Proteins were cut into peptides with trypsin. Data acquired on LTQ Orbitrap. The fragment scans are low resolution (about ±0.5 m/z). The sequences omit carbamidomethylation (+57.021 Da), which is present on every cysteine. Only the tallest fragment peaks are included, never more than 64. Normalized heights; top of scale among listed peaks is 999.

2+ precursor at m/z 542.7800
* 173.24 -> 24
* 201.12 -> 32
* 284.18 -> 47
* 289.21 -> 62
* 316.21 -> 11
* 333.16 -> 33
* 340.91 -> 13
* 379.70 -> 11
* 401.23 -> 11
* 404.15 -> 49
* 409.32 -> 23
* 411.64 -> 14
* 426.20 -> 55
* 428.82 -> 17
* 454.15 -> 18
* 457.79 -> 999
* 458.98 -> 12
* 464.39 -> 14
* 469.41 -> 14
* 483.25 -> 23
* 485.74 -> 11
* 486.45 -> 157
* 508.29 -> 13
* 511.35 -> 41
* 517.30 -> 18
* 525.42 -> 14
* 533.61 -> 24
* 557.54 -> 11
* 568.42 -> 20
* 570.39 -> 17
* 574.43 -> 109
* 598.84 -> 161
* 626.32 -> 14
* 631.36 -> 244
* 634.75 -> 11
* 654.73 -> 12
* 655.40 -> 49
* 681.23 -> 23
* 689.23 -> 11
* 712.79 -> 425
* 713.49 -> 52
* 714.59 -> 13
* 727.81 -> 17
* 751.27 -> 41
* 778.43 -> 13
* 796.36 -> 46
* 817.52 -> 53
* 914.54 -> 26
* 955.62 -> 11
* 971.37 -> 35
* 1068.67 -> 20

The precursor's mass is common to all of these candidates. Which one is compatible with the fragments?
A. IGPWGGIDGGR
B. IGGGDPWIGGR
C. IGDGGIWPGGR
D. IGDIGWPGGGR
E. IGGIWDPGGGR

Option A, IGPWGGIDGGR. b and y ions matched to peaks: 17 for A, 7 for B, 6 for C, 6 for D and 8 for E.

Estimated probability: 99%
Annotation: 289.21 = y3 | 404.15 = y4 | 409.32 = y8^2+ | 426.20 = a4 | 457.79 = y9^2+ | 483.25 = a5 | 486.45 = y10^2+ | 511.35 = b5 | 574.43 = y6 | 631.36 = y7 | 681.23 = b7 | 796.36 = b8 | 817.52 = y8 | 914.54 = y9 | 971.37 = y10